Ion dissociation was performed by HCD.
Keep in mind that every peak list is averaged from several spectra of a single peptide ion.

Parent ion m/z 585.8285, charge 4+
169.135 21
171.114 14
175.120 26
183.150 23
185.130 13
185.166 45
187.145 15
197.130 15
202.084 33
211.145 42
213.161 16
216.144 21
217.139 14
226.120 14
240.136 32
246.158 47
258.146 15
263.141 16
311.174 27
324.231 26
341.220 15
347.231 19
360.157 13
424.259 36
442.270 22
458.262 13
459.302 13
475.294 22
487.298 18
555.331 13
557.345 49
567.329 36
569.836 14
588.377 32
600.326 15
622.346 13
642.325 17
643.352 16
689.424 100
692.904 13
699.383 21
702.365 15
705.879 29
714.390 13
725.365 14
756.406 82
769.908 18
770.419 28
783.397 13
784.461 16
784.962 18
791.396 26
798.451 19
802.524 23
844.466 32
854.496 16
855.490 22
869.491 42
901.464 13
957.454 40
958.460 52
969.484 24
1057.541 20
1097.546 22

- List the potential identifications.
  EKALPFDLREPNQLTIQSIK [99%]

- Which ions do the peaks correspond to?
  240.136 = b2-H2O | 258.146 = b2 | 311.174 = b3-H2O | 347.231 = y3 | 360.157 = internal-PFD | 424.259 = b4-H2O | 442.270 = b4 | 458.262 = y4-NH3 | 475.294 = y4 | 588.377 = y5 | 600.326 = b10^2+ | 689.424 = y6 | 705.879 = b12^2+ | 769.908 = b13^2+ | 770.419 = b13^2+ isotope | 783.397 = b7-H2O